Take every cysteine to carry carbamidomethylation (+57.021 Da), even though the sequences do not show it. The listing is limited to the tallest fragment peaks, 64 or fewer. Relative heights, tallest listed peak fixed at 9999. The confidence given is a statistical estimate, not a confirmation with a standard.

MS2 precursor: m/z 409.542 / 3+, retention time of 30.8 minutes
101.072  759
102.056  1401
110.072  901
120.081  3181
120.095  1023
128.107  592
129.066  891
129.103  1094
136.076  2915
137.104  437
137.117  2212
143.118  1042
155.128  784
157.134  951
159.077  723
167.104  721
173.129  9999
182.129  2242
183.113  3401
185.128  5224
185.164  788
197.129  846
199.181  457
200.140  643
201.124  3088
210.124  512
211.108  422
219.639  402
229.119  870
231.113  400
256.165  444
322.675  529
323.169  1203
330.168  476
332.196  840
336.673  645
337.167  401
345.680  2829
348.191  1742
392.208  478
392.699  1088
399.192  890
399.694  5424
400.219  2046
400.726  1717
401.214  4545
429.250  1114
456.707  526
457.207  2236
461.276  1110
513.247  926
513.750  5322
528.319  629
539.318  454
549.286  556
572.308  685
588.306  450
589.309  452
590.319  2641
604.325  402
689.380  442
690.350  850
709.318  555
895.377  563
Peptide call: SLLDACESR[Label:13C(6)15N(4)]R[Label:13C(6)15N(4)]
Est. probability: 99%
Modified residues: a heavy SILAC label on R9 and a heavy SILAC label on R10 | Chemical formula: C35[13C]12H83N9[15N]8O18S | Theoretical neutral mass: 1225.5988 Da | Bond coverage: 5 of 9 | Protein: Spectrin beta chain, non-erythrocytic 1 (SPTBN1, Q01082)
Labelled peaks:
101.072  759 = unassigned
102.056  1401 = imm. E
110.072  901 = unassigned
120.081  3181 = unassigned
120.095  1023 = unassigned
128.107  592 = unassigned
129.066  891 = unassigned
129.103  1094 = unassigned
136.076  2915 = unassigned
137.104  437 = unassigned
137.117  2212 = unassigned
143.118  1042 = unassigned
155.128  784 = unassigned
157.134  951 = unassigned
159.077  723 = unassigned
167.104  721 = unassigned
173.129  9999 = a2
182.129  2242 = unassigned
183.113  3401 = b2-H2O
185.128  5224 = y1
185.164  788 = unassigned
197.129  846 = unassigned
199.181  457 = unassigned
200.140  643 = unassigned
201.124  3088 = b2
210.124  512 = unassigned
211.108  422 = unassigned
219.639  402 = y3^2
229.119  870 = unassigned
231.113  400 = unassigned
256.165  444 = unassigned
322.675  529 = unassigned
323.169  1203 = unassigned
330.168  476 = unassigned
332.196  840 = unassigned
336.673  645 = unassigned
337.167  401 = unassigned
345.680  2829 = unassigned
348.191  1742 = unassigned
392.208  478 = unassigned
392.699  1088 = unassigned
399.192  890 = unassigned
399.694  5424 = y6^2
400.219  2046 = unassigned
400.726  1717 = unassigned
401.214  4545 = unassigned
429.250  1114 = unassigned
456.707  526 = unassigned
457.207  2236 = y7^2
461.276  1110 = unassigned
513.247  926 = unassigned
513.750  5322 = y8^2
528.319  629 = unassigned
539.318  454 = unassigned
549.286  556 = unassigned
572.308  685 = unassigned
588.306  450 = unassigned
589.309  452 = unassigned
590.319  2641 = unassigned
604.325  402 = unassigned
689.380  442 = unassigned
690.350  850 = unassigned
709.318  555 = unassigned
895.377  563 = unassigned

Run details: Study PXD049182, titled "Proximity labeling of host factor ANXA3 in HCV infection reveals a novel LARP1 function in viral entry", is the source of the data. Recorded for this sample: organism: Homo sapiens; hepatitis C virus; strain: Huh7.5; material: cell lysate streptavidin pull-down; extract: biotinylated proteins, streptavidin enrichment, in-gel trypsin digest. The proteins were cleaved with trypsin. The instrument in this experiment was Q Exactive; ions were fragmented by HCD.